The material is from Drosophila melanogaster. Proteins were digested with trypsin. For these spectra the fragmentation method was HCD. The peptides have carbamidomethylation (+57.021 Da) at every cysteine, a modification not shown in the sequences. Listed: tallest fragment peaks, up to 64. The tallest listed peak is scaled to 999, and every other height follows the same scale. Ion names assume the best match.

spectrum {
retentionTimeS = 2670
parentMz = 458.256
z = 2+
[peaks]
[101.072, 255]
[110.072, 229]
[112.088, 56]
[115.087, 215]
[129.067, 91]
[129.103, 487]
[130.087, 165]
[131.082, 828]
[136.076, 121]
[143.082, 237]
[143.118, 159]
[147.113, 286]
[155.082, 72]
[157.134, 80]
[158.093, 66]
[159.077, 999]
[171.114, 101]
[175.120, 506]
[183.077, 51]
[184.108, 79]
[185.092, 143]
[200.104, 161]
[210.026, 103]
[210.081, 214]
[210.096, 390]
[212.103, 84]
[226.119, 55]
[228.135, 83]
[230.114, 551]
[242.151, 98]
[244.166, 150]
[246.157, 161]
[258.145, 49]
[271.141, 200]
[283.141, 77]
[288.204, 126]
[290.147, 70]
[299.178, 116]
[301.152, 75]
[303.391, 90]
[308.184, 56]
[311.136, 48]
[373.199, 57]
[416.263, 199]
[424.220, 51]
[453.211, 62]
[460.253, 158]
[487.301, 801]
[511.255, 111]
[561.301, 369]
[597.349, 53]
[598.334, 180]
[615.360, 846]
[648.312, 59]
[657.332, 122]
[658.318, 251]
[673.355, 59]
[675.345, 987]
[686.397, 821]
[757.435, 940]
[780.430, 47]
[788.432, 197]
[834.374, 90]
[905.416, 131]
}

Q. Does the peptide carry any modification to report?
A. None to report.

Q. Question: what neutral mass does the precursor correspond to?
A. 914.497 Da, the result of (m/z minus 1.00728) times 2.

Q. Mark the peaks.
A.
175.120: y1
288.204: y2
416.263: y3
487.301: y4
615.360: y5
308.184: y5^2+
686.397: y6
757.435: y7
159.077: b2
230.114: b3
301.152: b4
158.093: y1-NH3
598.334: y5-NH3
212.103: b3-H2O
283.141: b4-H2O
131.082: a2
115.087: int(AA-CO)
143.082: int(AA)
200.104: int(AQ)
242.151: int(QL)
271.141: int(AAQ)
101.072: imm Q
112.088: imm R-NH3

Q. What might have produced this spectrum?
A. SAAAQAQLR
Match confidence: high, 99%

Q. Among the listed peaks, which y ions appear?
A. y1, y2, y3, y4, y5, y6 and y7.

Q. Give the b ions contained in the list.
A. b2, b3 and b4.

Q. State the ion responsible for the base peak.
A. m/z 159.077 is identified as b2, representing the first 2 residues (SA), charge 1+.

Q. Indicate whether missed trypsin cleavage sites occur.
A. It has none.